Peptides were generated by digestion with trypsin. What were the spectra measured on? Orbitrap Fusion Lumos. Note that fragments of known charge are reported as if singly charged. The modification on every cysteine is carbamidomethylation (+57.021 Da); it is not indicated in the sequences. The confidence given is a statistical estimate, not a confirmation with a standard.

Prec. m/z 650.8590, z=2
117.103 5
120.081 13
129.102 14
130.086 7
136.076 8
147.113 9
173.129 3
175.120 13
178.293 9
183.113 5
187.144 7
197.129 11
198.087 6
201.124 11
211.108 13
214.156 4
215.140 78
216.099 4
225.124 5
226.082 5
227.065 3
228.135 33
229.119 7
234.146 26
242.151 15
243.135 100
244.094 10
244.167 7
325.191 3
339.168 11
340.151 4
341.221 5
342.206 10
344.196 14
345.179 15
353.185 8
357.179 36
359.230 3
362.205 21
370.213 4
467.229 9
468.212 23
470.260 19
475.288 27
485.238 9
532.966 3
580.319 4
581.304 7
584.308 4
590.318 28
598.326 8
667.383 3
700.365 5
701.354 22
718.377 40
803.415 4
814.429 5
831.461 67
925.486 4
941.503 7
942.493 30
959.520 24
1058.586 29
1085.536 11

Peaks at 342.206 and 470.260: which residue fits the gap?
Here the gap is 128.054, a match for glutamine (Q) with its residue mass of 128.059.

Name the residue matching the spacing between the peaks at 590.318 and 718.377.
The residue mass of glutamine (Q) is 128.059, which matches the gap of 128.059.

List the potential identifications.
LEVQLQDLQSK (confidence 99%)

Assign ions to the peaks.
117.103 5 n/a
120.081 13 n/a
129.102 14 y1-H2O
130.086 7 y1-NH3
136.076 8 n/a
147.113 9 y1
173.129 3 n/a
175.120 13 n/a
178.293 9 n/a
183.113 5 n/a
187.144 7 n/a
197.129 11 n/a
198.087 6 QS-H2O internal
201.124 11 EV-CO internal
211.108 13 EV-H2O internal
214.156 4 QL-CO internal
215.140 78 a2
216.099 4 QS internal
225.124 5 b2-H2O
226.082 5 n/a
227.065 3 n/a
228.135 33 VQ internal
229.119 7 EV internal
234.146 26 y2
242.151 15 QL internal
243.135 100 b2
244.094 10 QD internal
244.167 7 n/a
325.191 3 n/a
339.168 11 EVQ-H2O internal
340.151 4 n/a
341.221 5 VQL internal
342.206 10 b3
344.196 14 y3-H2O
345.179 15 y3-NH3
353.185 8 n/a
357.179 36 EVQ internal
359.230 3 n/a
362.205 21 y3
370.213 4 QLQ internal
467.229 9 n/a
468.212 23 n/a
470.260 19 b4
475.288 27 y4
485.238 9 QLQD internal
532.966 3 n/a
580.319 4 n/a
581.304 7 n/a
584.308 4 n/a
590.318 28 y5
598.326 8 n/a
667.383 3 n/a
700.365 5 y6-H2O
701.354 22 y6-NH3
718.377 40 y6
803.415 4 n/a
814.429 5 y7-NH3
831.461 67 y7
925.486 4 n/a
941.503 7 y8-H2O
942.493 30 y8-NH3
959.520 24 y8
1058.586 29 y9
1085.536 11 n/a

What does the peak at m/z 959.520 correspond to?
At m/z 959.520 the ion is y8, which denotes the last 8 residues (QLQDLQSK), charge 1+.

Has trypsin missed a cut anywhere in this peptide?
Missed sites: 0.

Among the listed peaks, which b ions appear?
b2, b3 and b4.